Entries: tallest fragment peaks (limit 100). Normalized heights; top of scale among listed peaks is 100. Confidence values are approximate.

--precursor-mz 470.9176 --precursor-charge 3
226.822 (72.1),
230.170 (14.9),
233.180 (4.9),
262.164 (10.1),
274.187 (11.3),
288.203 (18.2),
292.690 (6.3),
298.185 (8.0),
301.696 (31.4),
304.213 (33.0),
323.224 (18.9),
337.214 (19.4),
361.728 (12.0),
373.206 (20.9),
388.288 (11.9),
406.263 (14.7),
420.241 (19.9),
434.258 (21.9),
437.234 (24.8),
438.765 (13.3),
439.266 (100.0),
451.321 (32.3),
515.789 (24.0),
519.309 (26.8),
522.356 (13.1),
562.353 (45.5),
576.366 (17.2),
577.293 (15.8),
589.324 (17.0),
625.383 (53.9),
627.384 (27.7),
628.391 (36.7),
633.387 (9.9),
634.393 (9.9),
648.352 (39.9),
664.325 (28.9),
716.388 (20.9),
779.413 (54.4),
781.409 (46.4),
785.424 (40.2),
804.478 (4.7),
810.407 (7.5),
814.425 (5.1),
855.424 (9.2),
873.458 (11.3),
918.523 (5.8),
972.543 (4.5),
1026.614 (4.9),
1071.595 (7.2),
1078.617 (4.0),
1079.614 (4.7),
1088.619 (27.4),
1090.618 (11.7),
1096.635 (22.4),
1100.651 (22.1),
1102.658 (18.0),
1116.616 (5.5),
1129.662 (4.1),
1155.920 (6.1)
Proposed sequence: [+304.2071]-DVEVSSSEVR
Reliability: fairly high
Modifications: a TMTpro tag on the N-terminus | Calculated monoisotopic mass: 1409.7323 Da | Mass error: -0.9 ppm | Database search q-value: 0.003 | Protein match: Multifunctional fusion protein (rsfS, Q6MGS6) | Order not fixed by the main ion series: S6-E8, V9-R10
Peak labels: 274.187 y2 | 420.241 b1 | 519.309 b2 | 577.293 y5 | 648.352 b3 | 664.325 y6

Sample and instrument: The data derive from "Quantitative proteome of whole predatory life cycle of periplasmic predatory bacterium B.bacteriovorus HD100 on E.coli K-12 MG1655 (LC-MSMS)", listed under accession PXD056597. The analysed material came from Bdellovibrio bacteriovorus HD100. Conditions of this sample: strain: HD100 and K-12 MG1655; material: cell pellet; genotype: wild type; medium: Ca/HEPES buffer. Cleaved with trypsin. The instrument was Orbitrap Fusion Lumos.